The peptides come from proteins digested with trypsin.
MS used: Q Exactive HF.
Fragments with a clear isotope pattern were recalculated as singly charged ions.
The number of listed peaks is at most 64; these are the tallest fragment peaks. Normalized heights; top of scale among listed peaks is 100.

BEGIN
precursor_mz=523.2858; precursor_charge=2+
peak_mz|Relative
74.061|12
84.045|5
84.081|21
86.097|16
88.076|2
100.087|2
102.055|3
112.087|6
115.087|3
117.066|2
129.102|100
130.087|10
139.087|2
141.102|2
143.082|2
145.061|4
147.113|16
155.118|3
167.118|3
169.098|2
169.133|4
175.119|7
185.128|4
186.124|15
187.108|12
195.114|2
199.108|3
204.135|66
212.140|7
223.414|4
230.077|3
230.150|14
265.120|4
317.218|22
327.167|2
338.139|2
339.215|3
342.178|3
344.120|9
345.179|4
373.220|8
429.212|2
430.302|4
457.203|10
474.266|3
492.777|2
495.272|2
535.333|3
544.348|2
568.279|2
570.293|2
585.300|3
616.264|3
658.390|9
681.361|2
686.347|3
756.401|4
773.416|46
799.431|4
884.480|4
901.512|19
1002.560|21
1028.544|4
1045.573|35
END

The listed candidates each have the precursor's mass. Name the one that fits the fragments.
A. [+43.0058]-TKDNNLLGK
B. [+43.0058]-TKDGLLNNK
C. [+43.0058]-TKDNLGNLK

A
b and y ions matched: 10 for A, 5 for B and 6 for C.

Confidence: 90%
What each peak is:
mz,ion
129.102,y1-H2O+
204.135,y2+
773.416,y7+
317.218,y3+
84.081,immonium K-NH3
901.512,y8+
147.113,y1+
86.097,immonium L/I
186.124,y2-H2O+
187.108,y2-NH3+
74.061,immonium T
457.203,internal-DNNL
130.087,y1-NH3+
658.390,y6+
344.120,internal-DNN
884.480,y8-NH3+
145.061,b1+
430.302,y4+
342.178,internal-NNL
616.264,b5+
544.348,y5+
117.066,a1+